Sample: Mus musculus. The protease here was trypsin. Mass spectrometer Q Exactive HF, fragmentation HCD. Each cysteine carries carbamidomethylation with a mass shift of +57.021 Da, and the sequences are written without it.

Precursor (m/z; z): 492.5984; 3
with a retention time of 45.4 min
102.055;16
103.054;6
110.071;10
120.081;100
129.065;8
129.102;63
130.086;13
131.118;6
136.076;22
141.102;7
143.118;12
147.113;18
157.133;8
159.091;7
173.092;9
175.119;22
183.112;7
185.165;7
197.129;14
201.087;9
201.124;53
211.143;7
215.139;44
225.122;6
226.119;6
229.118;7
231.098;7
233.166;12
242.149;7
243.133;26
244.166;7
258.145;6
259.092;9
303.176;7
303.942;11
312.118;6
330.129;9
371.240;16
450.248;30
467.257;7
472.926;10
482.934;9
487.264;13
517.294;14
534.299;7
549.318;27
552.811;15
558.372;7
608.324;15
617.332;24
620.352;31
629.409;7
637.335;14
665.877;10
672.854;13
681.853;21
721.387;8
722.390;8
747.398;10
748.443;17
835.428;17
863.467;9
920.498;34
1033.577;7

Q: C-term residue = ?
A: R, that is, arginine.

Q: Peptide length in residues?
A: It has 14 residues.

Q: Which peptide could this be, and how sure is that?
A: IEEALGDKAVFAGR - 99%

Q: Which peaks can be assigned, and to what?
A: 102.055 Imm-E | 120.081 Imm-F | 129.065 internal-AG | 173.092 internal-EA-CO | 175.119 y1 | 201.087 internal-EA | 215.139 a2 | 225.122 b2-H2O | 231.098 internal-EE-CO | 242.149 internal-ALG | 243.133 b2 | 259.092 internal-EE | 303.176 y3 | 312.118 internal-EEA-H2O | 330.129 internal-EEA | 450.248 y4 | 517.294 y10²⁺ | 549.318 y5 | 552.811 y11²⁺ | 608.324 y12-H2O²⁺ | 617.332 y12²⁺ | 620.352 y6 | 672.854 y13-H2O²⁺ | 681.853 y13²⁺ | 748.443 y7 | 863.467 y8 | 920.498 y9 | 1033.577 y10

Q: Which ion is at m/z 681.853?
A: You are looking at y13²⁺ at m/z 681.853, which corresponds to the last 13 residues (EEALGDKAVFAGR), charge 2+.

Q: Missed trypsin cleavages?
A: The sequence shows 1: after K8.

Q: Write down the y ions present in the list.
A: y1, y3, y4, y5, y6, y7, y8, y9, y10, y11, y12 and y13.

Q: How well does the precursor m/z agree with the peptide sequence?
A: The theoretical value, m/z 492.5999, yields a relative error of -3.1 ppm.